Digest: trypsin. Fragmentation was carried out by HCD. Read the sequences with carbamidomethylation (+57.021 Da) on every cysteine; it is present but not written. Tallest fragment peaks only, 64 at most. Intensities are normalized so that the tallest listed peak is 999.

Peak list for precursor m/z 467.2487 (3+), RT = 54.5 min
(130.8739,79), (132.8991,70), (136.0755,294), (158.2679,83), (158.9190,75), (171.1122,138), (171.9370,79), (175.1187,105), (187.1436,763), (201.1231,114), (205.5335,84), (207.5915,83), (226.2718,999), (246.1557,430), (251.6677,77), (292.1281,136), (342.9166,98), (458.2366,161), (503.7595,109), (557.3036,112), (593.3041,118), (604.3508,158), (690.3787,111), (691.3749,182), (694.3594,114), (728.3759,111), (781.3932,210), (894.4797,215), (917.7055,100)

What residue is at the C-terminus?
R, that is, arginine.

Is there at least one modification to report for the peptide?
Nope.

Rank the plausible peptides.
TLYQLSHVPDAR
Estimated confidence: 99%
Next best: n/a

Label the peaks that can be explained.
imm(Y) = 136.0755, y(1) = 175.1187, a(2) = 187.1436, int(LS) = 201.1231, y(2) = 246.1557, int(YQ) = 292.1281, y(4) = 458.2366, y(5) = 557.3036, y(10)(2+) = 593.3041, y(6) = 694.3594, y(7) = 781.3932, y(8) = 894.4797

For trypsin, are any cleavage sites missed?
Missed cleavages: none.

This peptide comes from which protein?
Rhodanese domain-containing protein (CHLRE_01g028950v5, A0A2K3E6L6, Chlamydomonas reinhardtii), residues 63 to 74.

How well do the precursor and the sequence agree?
Expected m/z 467.2491; deviation -0.9 ppm.